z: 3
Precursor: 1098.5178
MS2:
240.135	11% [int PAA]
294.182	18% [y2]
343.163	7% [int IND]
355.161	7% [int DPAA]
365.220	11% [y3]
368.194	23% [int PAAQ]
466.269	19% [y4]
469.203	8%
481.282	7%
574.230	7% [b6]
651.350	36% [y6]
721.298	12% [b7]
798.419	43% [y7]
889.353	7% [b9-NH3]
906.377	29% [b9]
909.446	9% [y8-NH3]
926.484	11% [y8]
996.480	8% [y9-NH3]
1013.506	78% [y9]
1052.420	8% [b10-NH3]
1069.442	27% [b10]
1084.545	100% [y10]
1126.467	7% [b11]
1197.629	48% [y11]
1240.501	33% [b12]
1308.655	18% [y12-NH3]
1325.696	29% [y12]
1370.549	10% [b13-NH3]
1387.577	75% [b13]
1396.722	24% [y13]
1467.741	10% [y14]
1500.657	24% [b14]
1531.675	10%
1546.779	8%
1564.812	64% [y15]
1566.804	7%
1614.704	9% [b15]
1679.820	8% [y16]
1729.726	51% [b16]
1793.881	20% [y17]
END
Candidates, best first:
  APSGNM[Oxidation]FGQYGNFINDPAAQLASQFGQTAFK - almost certain
Chemical formula: C147H213N39O46S; Monoisotopic mass: 3292.5248 Da; Bonds covered: 22 of 30; Residues whose order the peaks leave open: A1-M6, G8-Q9, G26-Q27, F30-K31

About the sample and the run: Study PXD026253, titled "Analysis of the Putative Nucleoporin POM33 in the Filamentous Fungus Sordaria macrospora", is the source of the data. Taxon: Sordaria macrospora. The sample: material: mycelium; medium: biomalt maize medium (BMM), liquid; time: 3 days growth; extract: anti-TagRFP-T pulldown, in-gel tryptic digest. Proteins were digested with trypsin. Spectra from Q Exactive HF. Charge deconvolution was applied to those fragments whose charge was readable.